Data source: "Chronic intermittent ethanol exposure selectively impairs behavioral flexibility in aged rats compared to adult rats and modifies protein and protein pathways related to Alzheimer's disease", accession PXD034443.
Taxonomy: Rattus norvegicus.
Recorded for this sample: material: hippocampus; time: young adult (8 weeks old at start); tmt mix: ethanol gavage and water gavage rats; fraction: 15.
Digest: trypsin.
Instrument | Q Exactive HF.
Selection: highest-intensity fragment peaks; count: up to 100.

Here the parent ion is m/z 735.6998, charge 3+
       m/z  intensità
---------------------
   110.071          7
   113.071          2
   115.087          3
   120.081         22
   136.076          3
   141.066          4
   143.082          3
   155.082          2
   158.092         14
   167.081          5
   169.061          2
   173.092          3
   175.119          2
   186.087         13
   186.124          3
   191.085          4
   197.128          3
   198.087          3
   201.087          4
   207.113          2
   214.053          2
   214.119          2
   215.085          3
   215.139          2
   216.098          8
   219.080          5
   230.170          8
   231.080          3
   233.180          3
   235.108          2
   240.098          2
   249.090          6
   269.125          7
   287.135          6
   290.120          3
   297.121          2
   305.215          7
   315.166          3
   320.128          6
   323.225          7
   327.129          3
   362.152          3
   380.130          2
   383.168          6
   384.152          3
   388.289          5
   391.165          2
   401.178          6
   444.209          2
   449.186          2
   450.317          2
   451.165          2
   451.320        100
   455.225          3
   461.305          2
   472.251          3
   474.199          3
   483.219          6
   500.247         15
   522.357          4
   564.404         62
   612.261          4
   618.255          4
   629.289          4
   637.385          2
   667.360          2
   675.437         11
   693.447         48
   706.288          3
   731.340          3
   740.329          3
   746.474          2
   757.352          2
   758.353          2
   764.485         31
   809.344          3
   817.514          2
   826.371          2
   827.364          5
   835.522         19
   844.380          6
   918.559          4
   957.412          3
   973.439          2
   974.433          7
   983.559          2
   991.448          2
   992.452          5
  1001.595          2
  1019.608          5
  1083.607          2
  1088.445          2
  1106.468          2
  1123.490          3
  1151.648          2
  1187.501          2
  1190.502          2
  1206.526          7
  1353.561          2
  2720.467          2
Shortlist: {"NATNVEQSFMTM(ox)AAEIK(tmtpro)": "55%", "NATNVEQSFM(ox)TMAAEIK(tmtpro)": "45%"}
The peaks do not settle the modification site.
Neutral mass: 2204.078 Da
Assigned peaks for the leading candidate: 451.320 -> y1, 564.404 -> y2, 693.447 -> y3, 764.485 -> y4, 835.522 -> y5, 1083.607 -> y7, 186.087 -> b2, 287.135 -> b3, 401.178 -> b4, 500.247 -> b5, 629.289 -> b6, 757.352 -> b7, 844.380 -> b8, 991.448 -> b9, 675.437 -> y3-H2O, 746.474 -> y4-H2O, 817.514 -> y5-H2O, 918.559 -> y6-CH4SO, 1019.608 -> y7-CH4SO, 169.061 -> b2-NH3, 269.125 -> b3-H2O, 383.168 -> b4-H2O, 384.152 -> b4-NH3, 483.219 -> b5-NH3, 612.261 -> b6-NH3, 740.329 -> b7-NH3, 826.371 -> b8-H2O, 973.439 -> b9-H2O, 158.092 -> a2, 472.251 -> a5, 115.087 -> internal-AA-CO, 143.082 -> internal-AA, 155.082 -> internal-AT-H2O, 173.092 -> internal-AT, 186.124 -> internal-NV-CO, 191.085 -> internal-M(ox)A-CO, 198.087 -> internal-TN-H2O, 201.087 -> internal-AE, 207.113 -> internal-SF-CO, 214.119 -> internal-NV, 216.098 -> internal-TN, 219.080 -> internal-M(ox)A, 231.080 -> internal-TM(ox)-H2O, 235.108 -> internal-SF, 249.090 -> internal-TM(ox), 290.120 -> internal-M(ox)AA, 315.166 -> internal-TNV, 320.128 -> internal-TM(ox)A, 380.130 -> internal-MTM(ox), 391.165 -> internal-TM(ox)AA, 444.209 -> internal-TNVE, 451.165 -> internal-MTM(ox)A, 120.081 -> F immonium, 305.215 -> intact tag